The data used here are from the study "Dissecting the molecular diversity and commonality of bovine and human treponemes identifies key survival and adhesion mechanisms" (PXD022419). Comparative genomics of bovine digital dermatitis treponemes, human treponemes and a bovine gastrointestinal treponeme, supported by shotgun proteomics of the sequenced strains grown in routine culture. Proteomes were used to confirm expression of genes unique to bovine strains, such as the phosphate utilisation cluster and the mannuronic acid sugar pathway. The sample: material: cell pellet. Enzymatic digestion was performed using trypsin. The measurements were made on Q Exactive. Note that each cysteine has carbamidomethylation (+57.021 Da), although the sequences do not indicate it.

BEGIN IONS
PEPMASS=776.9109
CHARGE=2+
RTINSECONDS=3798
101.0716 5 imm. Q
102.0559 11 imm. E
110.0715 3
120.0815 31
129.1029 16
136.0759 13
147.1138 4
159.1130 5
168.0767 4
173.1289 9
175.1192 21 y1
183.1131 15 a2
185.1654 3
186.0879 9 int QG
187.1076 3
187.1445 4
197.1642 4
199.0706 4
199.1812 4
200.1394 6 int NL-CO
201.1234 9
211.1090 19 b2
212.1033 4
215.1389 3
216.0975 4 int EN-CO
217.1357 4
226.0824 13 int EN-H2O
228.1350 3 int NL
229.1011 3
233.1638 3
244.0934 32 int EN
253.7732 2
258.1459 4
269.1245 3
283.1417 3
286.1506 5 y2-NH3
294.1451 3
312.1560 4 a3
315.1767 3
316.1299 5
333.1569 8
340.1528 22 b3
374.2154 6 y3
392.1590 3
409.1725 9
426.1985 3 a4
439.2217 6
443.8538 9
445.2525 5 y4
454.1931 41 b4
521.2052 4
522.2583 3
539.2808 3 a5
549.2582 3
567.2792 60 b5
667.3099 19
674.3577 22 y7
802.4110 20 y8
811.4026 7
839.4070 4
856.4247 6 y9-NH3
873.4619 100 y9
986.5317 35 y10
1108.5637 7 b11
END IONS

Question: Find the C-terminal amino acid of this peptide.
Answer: Arginine, written R.

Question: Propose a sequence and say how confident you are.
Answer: (-17.03)-QVENLIAQGTAAAQR (secure)

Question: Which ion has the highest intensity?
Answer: Peak at m/z 873.4619, assigned y9: the last 9 residues (AQGTAAAQR), charge 1+.

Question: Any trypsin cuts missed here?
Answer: There are none.

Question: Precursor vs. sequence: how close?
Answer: +4.3 ppm, based on a calculated m/z of 776.9075.